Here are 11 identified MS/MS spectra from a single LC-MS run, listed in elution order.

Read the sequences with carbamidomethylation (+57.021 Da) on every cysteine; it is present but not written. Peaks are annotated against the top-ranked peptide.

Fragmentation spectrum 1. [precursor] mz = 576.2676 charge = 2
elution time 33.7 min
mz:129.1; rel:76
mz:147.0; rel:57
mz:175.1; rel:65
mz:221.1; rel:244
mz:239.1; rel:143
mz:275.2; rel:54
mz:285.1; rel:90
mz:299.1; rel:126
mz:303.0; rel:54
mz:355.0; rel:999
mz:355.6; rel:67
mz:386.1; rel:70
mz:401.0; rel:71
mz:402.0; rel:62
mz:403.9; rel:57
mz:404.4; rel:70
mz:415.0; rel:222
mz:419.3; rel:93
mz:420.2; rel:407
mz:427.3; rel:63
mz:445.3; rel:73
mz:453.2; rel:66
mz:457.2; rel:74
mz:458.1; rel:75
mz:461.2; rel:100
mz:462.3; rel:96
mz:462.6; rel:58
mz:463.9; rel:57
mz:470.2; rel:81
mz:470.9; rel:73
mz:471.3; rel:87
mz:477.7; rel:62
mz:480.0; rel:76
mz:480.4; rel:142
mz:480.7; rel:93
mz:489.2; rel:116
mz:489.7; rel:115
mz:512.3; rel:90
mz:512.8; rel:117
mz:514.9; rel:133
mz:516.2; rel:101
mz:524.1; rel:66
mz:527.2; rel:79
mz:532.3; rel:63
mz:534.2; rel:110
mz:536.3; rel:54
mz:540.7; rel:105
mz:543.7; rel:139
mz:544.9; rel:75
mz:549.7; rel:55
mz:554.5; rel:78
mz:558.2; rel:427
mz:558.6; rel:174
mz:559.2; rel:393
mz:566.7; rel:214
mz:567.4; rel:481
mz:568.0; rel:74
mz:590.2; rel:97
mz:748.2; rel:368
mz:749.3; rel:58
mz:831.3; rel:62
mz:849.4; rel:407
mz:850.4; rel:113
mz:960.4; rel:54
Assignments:
590.2: y6
748.2: y8
849.4: y9
489.2: y10++
303.0: b3
299.1: y3-H2O
831.3: y9-H2O
480.4: y10-H2O++
285.1: b3-H2O
386.1: b4-H2O
147.0: a2
275.2: a3
534.2: a6
461.2: b5 or y5
567.4: precursor-H2O++
749.3: y8 13C
850.4: y9 13C
Putative peptide: SSQTGTESGAAR (prob. 99%)
Elemental formula: C43H74N16O21

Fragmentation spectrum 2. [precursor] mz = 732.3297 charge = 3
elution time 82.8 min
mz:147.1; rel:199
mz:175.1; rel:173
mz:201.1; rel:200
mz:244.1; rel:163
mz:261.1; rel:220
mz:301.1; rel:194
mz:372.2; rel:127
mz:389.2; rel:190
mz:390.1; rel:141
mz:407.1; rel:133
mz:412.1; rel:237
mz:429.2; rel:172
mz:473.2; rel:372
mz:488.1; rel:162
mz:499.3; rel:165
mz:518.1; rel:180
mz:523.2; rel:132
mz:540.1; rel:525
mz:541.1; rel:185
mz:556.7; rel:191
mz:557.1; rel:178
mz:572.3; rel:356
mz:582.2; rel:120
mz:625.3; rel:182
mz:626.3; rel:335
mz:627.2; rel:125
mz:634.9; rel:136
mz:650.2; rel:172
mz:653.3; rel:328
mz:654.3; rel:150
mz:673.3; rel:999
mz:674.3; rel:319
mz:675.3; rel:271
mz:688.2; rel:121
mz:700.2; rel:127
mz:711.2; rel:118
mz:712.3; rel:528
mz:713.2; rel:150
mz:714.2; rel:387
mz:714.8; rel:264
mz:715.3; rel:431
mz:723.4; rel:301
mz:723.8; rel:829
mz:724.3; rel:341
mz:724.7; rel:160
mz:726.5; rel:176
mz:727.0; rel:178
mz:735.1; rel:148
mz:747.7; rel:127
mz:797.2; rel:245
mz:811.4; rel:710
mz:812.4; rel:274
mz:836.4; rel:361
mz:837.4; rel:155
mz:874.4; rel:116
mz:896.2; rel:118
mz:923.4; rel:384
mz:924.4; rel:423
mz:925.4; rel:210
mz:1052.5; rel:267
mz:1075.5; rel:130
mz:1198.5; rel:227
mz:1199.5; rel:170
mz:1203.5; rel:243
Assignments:
175.1: y1
473.2: y4
572.3: y5
673.3: y6
836.4: y7
923.4: y8
1198.5: y10
244.1: b2
372.2: b3
797.2: b6
896.2: b7
499.3: b8++
556.7: b9++
518.1: b4-NH3
650.2: b5 or y11++
726.5: precursor-H2O+++
674.3: y6 13C
837.4: y7 13C
1199.5: y10 13C
Putative peptide: NEKYDM(ox)VTDCSYTVAQVR (prob. 99%)
Elemental formula: C91H143N25O34S2

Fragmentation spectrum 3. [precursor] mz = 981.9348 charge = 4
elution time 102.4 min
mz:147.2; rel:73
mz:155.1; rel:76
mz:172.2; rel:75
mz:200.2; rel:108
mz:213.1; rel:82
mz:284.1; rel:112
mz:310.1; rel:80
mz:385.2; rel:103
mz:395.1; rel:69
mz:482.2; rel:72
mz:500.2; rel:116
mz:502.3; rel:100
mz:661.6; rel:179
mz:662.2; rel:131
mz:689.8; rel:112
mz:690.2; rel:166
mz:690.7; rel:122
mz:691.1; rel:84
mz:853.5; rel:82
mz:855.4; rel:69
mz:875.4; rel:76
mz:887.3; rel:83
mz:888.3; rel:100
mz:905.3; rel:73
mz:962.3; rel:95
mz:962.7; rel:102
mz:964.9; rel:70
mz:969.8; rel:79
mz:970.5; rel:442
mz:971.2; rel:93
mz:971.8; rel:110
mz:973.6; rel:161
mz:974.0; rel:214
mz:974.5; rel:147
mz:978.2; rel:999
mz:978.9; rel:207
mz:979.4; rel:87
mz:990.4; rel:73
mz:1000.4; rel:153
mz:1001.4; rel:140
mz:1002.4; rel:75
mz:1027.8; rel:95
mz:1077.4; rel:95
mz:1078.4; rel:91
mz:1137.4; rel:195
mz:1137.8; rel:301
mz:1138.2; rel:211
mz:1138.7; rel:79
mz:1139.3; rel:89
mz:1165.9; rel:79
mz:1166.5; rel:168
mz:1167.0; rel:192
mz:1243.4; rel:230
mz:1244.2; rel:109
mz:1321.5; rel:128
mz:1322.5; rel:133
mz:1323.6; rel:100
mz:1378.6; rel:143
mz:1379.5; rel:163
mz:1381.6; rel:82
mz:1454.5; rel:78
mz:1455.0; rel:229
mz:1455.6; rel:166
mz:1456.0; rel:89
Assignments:
147.2: y1
284.1: y2
385.2: y3
875.4: y7
990.4: y8
1077.4: y9
1321.5: y11
661.6: y11++
1378.6: y12
689.8: y12++
969.8: y26+++
200.2: b2
905.3: b9
500.2: b5-NH3
887.3: b9-H2O
888.3: b9-NH3
1000.4: b10-H2O
172.2: a2
1322.5: y11 13C
Putative peptide: QATESPAYGIPLKDGSEQTDEEAEGPFSDDEM(ox)VTHK (prob. 90%)
Elemental formula: C165H250N42O67S

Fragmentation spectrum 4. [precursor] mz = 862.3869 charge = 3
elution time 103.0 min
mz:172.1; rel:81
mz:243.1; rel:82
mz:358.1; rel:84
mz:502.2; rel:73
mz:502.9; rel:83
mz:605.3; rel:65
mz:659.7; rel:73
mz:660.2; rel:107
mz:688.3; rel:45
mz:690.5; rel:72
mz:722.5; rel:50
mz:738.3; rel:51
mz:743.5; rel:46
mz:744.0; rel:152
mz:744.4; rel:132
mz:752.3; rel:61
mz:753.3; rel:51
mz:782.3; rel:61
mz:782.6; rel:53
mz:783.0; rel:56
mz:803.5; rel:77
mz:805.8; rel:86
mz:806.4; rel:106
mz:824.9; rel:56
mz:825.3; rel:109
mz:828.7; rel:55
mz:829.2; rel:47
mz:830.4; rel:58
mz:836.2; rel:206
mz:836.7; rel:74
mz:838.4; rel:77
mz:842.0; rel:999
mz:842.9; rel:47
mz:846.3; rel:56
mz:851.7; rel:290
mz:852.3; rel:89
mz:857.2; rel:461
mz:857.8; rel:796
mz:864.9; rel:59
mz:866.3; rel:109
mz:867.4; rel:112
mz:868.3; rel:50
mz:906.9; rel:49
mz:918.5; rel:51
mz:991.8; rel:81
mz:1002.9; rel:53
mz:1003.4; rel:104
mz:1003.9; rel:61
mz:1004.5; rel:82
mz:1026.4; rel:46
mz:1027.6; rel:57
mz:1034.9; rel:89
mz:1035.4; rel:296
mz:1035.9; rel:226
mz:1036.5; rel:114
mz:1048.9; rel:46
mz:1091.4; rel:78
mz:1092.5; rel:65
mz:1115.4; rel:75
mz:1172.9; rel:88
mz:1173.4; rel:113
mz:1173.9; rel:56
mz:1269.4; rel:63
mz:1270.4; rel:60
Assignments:
605.3: y5
752.3: y6
866.3: y7
1003.4: y8
502.2: y8++
1034.9: y17++
172.1: b2
243.1: b3
358.1: b4
851.7: b15-H2O++ or b15-NH3++
Putative peptide: NGADCPCHQLDNLSHNFLIM(ox)GR (prob. 90%)
Elemental formula: C106H165N35O35S3

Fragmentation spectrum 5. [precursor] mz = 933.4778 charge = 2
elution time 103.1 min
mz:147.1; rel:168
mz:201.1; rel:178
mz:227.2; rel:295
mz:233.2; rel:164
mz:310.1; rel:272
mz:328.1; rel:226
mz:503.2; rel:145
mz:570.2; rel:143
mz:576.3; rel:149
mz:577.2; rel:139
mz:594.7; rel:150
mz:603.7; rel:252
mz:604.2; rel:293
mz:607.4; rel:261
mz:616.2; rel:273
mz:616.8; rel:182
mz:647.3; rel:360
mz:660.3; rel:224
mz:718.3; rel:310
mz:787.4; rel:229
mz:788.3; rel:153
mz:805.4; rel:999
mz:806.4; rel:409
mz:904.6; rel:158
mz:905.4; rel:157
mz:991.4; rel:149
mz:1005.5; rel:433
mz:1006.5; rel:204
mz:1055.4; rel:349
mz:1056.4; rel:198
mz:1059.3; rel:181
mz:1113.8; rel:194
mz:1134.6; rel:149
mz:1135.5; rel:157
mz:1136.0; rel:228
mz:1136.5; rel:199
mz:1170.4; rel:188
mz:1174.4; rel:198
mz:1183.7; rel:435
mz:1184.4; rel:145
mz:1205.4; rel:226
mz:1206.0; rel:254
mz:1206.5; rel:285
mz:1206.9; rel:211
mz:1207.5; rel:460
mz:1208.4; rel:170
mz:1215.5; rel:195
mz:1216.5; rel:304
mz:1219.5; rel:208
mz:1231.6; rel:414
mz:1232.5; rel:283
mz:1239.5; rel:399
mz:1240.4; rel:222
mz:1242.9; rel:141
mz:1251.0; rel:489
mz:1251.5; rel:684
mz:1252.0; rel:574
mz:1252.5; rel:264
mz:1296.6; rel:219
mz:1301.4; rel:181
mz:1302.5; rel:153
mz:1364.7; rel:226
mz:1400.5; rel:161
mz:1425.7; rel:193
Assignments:
147.1: y1
1055.4: y10
1183.7: y11
1296.6: y12
201.1: b2
570.2: b6
1056.4: y10 13C
Putative peptide: SLIQGALQGCSVSGM(ox)TLK (prob. 90%)
Elemental formula: C77H136N22O27S2

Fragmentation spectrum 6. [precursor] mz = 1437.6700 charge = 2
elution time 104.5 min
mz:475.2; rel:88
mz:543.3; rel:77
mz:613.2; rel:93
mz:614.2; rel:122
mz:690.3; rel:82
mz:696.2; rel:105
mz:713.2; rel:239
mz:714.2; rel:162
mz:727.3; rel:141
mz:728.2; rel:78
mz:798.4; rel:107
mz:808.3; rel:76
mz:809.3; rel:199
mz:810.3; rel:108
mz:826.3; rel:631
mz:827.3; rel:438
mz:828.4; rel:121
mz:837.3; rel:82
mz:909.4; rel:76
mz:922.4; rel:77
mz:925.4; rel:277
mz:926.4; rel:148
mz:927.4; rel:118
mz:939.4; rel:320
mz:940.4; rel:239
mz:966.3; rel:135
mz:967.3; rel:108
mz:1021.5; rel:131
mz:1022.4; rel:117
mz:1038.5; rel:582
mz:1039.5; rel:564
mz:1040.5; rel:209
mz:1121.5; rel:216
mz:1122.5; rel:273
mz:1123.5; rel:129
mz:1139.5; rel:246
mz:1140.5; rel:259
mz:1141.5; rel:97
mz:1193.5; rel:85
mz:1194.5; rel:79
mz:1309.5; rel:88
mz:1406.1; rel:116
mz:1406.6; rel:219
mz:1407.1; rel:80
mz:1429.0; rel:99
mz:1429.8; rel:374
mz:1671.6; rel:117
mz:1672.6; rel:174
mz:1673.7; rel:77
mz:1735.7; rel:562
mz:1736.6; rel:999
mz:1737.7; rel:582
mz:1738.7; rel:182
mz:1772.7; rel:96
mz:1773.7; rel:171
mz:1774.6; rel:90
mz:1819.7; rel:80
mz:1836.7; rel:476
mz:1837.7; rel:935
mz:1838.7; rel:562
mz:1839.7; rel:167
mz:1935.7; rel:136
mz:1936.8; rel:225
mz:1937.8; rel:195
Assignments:
475.2: y4
690.3: y6
837.3: y7
966.3: y8
1193.5: y10
1735.7: y15
1836.7: y16
1935.7: y17
613.2: b6
727.3: b7
826.3: b8
939.4: b9
1038.5: b10
1139.5: b11
1406.6: y12-NH3
1819.7: y16-NH3
808.3: b8-H2O
809.3: b8-NH3
922.4: b9-NH3
1021.5: b10-NH3
1121.5: b11-H2O
1122.5: b11-NH3
798.4: a8
728.2: b7 13C
810.3: b8-NH3 13C
940.4: b9 13C
1123.5: b11-NH3 13C
1194.5: y10 13C
Putative peptide: LPADSENVLVTPSQDDQVEM(ox)SQNVDK (prob. 90%)
Elemental formula: C118H192N32O49S

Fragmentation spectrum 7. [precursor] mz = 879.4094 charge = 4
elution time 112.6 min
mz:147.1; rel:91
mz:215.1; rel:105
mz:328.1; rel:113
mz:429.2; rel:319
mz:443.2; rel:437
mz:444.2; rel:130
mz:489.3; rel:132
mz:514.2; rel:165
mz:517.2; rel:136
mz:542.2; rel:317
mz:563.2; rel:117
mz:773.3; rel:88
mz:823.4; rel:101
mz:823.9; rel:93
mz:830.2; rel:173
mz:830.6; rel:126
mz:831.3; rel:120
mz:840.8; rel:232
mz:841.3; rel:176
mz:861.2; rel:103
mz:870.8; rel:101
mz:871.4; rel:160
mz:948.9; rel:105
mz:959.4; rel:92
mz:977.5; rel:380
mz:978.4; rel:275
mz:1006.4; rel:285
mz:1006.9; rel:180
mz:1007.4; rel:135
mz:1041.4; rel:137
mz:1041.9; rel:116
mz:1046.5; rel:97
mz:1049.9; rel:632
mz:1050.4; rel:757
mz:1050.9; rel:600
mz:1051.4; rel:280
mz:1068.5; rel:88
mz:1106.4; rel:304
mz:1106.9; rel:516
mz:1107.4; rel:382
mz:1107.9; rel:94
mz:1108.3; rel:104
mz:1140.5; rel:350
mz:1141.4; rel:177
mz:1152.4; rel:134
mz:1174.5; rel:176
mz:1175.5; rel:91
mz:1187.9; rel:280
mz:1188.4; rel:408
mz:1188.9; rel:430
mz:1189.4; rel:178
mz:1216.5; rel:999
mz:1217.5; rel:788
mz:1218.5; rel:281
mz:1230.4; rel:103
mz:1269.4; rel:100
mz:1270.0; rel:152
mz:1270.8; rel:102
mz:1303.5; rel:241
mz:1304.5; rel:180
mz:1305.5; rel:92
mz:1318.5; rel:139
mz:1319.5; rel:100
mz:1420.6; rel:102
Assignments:
147.1: y1
1068.5: y9
1318.5: y11
948.9: y16++
1006.4: y17++
1050.4: y18++
1106.9: y19++
1188.4: y20++
1270.0: y21++
517.2: b5
830.2: b8
977.5: b9
1140.5: b10
1303.5: b11
959.4: b9-H2O
489.3: b9++ or a5
978.4: b9 13C
1141.4: b10 13C
1304.5: b11 13C
1319.5: y11 13C
Putative peptide: KSTSIQGQFYYISDDTPHQSYDDLNYTLSK (prob. 90%)
Elemental formula: C156H228N38O55

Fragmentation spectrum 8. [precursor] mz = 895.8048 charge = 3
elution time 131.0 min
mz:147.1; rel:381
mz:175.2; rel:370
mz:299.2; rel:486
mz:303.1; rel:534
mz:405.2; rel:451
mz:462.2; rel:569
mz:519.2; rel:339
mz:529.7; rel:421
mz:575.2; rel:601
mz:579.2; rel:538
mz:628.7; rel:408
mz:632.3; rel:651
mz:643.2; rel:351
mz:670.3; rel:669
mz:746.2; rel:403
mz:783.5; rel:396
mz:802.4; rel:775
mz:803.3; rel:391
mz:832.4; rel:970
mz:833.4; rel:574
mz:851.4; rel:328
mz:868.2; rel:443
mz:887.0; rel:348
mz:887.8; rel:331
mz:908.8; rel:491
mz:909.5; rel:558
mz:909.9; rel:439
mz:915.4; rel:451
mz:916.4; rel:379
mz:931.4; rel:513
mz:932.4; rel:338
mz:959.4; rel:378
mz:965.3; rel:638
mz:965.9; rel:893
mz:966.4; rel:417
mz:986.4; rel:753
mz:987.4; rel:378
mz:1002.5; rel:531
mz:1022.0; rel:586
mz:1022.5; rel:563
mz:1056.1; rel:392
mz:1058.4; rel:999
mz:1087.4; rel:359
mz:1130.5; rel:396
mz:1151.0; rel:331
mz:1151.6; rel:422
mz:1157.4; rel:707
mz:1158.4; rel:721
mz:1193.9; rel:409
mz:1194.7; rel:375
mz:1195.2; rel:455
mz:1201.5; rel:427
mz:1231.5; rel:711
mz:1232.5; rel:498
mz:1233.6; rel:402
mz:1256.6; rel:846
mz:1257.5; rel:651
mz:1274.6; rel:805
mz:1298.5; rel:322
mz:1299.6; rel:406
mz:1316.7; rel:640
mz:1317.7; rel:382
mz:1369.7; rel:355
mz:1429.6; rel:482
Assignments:
175.2: y1
462.2: y4
575.2: y5
802.4: y7
915.4: y8
986.4: y9
1087.4: y10
1201.5: y11
1316.7: y12
1429.6: y13
1158.4: y21++
959.4: b8
1058.4: b9
529.7: b9++
1157.4: b10
579.2: b10++
1256.6: b11
628.7: b11++
1369.7: b12
1056.1: b19++
803.3: y7 13C
987.4: y9 13C
1257.5: b11 13C
1317.7: y12 13C
Putative peptide: RLTQNADCVVVLDNTALNLIATDR (prob. 99%)
Elemental formula: C112H193N35O39S

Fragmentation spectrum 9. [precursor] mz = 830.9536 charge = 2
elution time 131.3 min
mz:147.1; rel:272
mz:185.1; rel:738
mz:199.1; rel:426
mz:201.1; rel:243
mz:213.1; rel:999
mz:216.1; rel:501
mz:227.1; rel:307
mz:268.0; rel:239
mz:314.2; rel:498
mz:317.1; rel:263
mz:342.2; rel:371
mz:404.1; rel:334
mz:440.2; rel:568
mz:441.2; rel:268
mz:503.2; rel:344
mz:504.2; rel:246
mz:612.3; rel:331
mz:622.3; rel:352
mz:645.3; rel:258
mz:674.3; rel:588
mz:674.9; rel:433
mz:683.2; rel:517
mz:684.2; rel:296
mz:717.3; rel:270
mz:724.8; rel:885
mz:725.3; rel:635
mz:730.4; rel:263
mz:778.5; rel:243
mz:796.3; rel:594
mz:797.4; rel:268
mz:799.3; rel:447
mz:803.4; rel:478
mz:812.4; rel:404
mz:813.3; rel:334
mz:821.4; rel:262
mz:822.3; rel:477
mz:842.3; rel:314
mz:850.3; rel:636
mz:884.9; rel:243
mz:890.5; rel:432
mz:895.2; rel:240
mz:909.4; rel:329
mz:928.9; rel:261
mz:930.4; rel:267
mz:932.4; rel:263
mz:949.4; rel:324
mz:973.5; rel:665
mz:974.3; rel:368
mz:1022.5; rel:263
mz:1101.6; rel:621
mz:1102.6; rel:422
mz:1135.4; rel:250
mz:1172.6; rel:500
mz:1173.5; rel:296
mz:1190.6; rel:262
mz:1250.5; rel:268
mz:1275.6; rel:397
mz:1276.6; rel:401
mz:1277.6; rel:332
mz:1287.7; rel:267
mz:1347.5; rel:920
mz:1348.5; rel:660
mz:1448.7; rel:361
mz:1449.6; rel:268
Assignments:
147.1: y1
317.1: y3
645.3: y7
803.4: y9
973.5: y11
1101.6: y12
1172.6: y13
342.2: b3
1287.7: b13
201.1: a2
314.2: a3
717.3: a7
822.3: precursor-H2O++
974.3: y11 13C
1102.6: y12 13C
1173.5: y13 13C
Putative peptide: DLLM(ox)AQGLSASALGGLK (prob. 99%)
Elemental formula: C71H125N19O24S

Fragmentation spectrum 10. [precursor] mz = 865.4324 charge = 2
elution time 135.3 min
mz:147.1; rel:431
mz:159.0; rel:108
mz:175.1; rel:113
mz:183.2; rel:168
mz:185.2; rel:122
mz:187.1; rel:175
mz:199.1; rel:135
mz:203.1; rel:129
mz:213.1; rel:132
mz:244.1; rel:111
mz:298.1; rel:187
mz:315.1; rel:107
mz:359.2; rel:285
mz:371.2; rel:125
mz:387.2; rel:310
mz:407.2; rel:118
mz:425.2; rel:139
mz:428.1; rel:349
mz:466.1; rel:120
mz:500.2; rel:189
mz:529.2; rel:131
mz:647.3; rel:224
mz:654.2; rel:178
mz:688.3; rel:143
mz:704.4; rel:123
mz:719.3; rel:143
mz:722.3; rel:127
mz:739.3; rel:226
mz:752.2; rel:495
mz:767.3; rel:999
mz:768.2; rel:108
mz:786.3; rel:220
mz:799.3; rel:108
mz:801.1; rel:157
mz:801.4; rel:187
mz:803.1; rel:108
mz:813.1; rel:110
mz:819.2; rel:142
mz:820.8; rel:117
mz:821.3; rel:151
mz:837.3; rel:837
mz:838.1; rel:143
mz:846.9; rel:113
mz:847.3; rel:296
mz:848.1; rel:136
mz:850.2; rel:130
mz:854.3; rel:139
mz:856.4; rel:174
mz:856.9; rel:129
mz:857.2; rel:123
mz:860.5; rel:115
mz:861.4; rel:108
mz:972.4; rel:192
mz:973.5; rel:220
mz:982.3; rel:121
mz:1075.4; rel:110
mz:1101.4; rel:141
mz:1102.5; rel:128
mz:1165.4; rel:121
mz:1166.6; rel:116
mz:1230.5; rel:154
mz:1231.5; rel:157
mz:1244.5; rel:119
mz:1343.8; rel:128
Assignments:
175.1: y1
529.2: y5
786.3: y7
972.4: y8
1101.4: y9
1230.5: y10
1343.8: y11
801.1: y13++
387.2: b3
500.2: b4
244.1: y2-H2O
298.1: b2-H2O
359.2: y3 or a3
856.4: precursor-H2O++
159.0: imm(W)
Putative peptide: (ac)-SWALEEWKEGLPSR (prob. 99%)
Elemental formula: C79H116N20O24

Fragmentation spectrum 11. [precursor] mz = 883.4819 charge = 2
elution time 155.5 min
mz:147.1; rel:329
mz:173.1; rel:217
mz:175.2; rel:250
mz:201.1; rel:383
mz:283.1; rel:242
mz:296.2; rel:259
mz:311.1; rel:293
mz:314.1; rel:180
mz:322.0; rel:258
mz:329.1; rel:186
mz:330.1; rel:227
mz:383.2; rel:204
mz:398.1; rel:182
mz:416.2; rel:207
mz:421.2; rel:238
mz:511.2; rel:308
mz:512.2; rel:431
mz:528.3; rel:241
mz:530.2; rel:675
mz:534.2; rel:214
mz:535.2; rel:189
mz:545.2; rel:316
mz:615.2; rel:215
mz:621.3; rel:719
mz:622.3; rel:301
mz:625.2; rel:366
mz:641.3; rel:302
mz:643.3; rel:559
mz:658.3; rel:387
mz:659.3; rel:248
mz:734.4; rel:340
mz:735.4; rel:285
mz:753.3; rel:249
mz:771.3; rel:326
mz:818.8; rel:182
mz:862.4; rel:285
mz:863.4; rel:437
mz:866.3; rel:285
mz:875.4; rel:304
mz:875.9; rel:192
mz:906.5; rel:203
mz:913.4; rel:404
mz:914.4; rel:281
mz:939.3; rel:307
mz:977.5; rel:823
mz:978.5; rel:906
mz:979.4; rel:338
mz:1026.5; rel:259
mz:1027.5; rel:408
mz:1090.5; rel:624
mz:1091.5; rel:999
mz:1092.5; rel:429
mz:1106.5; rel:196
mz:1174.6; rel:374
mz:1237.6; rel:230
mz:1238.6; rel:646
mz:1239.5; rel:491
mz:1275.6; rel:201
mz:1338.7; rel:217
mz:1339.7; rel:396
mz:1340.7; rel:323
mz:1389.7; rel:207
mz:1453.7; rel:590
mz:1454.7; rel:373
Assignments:
175.2: y1
322.0: y2
421.2: y3
534.2: y4
621.3: y5
734.4: y6
862.4: y7
977.5: y8
1090.5: y9
1237.6: y10
1338.7: y11
201.1: b2
314.1: b3
296.2: b3-H2O
511.2: b5-H2O
512.2: b5-NH3
658.3: b6-H2O
173.1: a2
875.4: precursor-NH3++
622.3: y5 13C
Putative peptide: ISINTFLDQLSLVM(ox)R (prob. 99%)
Elemental formula: C78H132N20O24S

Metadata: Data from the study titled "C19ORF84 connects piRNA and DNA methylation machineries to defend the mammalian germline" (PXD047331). The sample was obtained from Mus musculus. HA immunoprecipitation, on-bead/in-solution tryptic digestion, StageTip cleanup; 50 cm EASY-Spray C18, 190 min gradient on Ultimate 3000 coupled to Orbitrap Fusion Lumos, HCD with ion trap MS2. Proteolysis: trypsin. Acquisition details: instrument Orbitrap Fusion Lumos, fragmentation HCD. Fragment m/z values are accurate only to about 0.5.